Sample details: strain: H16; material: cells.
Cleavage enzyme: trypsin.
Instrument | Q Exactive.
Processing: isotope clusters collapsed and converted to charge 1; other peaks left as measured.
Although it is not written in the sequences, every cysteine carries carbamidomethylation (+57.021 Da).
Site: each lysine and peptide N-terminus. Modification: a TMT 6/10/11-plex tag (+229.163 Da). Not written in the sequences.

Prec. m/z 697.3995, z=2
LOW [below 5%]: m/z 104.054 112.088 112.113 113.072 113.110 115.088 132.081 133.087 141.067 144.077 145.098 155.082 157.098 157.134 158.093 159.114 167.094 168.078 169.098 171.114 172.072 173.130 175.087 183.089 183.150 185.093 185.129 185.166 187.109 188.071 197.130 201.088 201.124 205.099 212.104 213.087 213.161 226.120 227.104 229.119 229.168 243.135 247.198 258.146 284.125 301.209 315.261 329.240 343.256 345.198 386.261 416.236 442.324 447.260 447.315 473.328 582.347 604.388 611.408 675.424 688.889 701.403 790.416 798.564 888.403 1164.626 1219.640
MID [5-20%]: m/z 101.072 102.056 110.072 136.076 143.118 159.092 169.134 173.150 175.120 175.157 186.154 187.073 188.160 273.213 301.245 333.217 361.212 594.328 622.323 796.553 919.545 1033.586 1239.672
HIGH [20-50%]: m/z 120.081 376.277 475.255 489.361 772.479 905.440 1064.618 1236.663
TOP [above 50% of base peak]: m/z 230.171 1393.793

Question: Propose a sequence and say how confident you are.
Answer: MNFPADLK, almost certain

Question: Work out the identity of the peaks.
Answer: {"imm M": 104.054, "imm F": 120.081, "cleaved tag": 230.171, "PAD internal": 284.125, "a1": 333.217, "b1": 361.212, "y1": 376.277, "a2": 447.260, "b2": 475.255, "y2": 489.361, "a3": 594.328, "y3": 604.388, "b3": 622.323, "y4": 675.424, "precursor-NH3^2": 688.889, "y5": 772.479, "b5": 790.416, "b6": 905.440, "y6": 919.545, "y7": 1033.586, "precursor": 1393.793}

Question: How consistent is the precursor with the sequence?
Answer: From the calculated m/z, 697.3993, an error of +0.2 ppm follows.